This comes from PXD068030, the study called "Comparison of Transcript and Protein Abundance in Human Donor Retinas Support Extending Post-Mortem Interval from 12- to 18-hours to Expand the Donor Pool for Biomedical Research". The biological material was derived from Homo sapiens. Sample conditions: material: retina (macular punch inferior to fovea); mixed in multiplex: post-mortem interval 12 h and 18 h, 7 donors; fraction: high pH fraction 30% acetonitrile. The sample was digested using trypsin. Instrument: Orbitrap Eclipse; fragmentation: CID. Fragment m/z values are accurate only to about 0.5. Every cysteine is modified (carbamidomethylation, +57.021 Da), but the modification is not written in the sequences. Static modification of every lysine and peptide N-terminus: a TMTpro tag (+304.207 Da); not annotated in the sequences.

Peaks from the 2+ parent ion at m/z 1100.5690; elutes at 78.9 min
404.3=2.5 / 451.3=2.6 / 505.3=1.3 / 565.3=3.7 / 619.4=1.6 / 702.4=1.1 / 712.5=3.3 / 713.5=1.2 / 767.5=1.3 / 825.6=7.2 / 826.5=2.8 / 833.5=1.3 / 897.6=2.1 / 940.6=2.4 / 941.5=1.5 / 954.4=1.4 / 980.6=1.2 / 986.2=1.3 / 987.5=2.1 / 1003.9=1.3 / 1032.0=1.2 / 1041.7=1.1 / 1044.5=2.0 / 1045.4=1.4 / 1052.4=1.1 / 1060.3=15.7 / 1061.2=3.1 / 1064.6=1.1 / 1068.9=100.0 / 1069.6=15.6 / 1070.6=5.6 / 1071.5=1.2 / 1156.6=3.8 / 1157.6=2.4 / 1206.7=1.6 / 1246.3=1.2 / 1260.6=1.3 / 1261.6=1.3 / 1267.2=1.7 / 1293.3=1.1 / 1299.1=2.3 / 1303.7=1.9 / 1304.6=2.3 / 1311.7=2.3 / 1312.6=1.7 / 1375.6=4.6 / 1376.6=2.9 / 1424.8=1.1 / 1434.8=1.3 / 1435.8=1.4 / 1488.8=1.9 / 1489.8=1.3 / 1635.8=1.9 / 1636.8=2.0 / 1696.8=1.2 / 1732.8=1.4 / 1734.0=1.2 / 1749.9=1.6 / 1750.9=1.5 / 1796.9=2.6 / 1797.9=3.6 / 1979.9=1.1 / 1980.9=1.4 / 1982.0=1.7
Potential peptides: {"VTNM[Oxidation]MFSEDLFNK": "strong, 85%", "VTNMM[Oxidation]FSEDLFNK": "very weak, 15%"}
Molecular formula: C85[13C]14H156N18[15N]4O29S2; Calculated monoisotopic mass: 2199.1201 Da; Bonds covered: 9 of 12; Species: Homo sapiens; Neutral mass: 2199.123 Da
Interpreted peaks under the best match:
404.3=2.5 = b1 / 451.3=2.6 = y1 / 505.3=1.3 = n/a / 565.3=3.7 = y2 / 619.4=1.6 = n/a / 702.4=1.1 = n/a / 712.5=3.3 = y3 / 713.5=1.2 = y3 M+1 / 767.5=1.3 = n/a / 825.6=7.2 = y4 / 826.5=2.8 = y4 M+1 / 833.5=1.3 = n/a / 897.6=2.1 = b5 / 940.6=2.4 = y5 / 941.5=1.5 = y5 M+1 / 954.4=1.4 = n/a / 980.6=1.2 = n/a / 986.2=1.3 = n/a / 987.5=2.1 = n/a / 1003.9=1.3 = n/a / 1032.0=1.2 = n/a / 1041.7=1.1 = n/a / 1044.5=2.0 = b6 / 1045.4=1.4 = b6 M+1 / 1052.4=1.1 = n/a / 1060.3=15.7 = n/a / 1061.2=3.1 = n/a / 1064.6=1.1 = n/a / 1068.9=100.0 = n/a / 1069.6=15.6 = y6 / 1070.6=5.6 = y6 M+1 / 1071.5=1.2 = n/a / 1156.6=3.8 = y7 / 1157.6=2.4 = y7 M+1 / 1206.7=1.6 = n/a / 1246.3=1.2 = n/a / 1260.6=1.3 = b8 / 1261.6=1.3 = b8 M+1 / 1267.2=1.7 = n/a / 1293.3=1.1 = n/a / 1299.1=2.3 = n/a / 1303.7=1.9 = n/a / 1304.6=2.3 = n/a / 1311.7=2.3 = n/a / 1312.6=1.7 = n/a / 1375.6=4.6 = b9 / 1376.6=2.9 = b9 M+1 / 1424.8=1.1 = n/a / 1434.8=1.3 = n/a / 1435.8=1.4 = n/a / 1488.8=1.9 = b10 / 1489.8=1.3 = b10 M+1 / 1635.8=1.9 = b11 / 1636.8=2.0 = b11 M+1 / 1696.8=1.2 = n/a / 1732.8=1.4 = n/a / 1734.0=1.2 = n/a / 1749.9=1.6 = b12 / 1750.9=1.5 = b12 M+1 / 1796.9=2.6 = y12 / 1797.9=3.6 = n/a / 1979.9=1.1 = n/a / 1980.9=1.4 = n/a / 1982.0=1.7 = n/a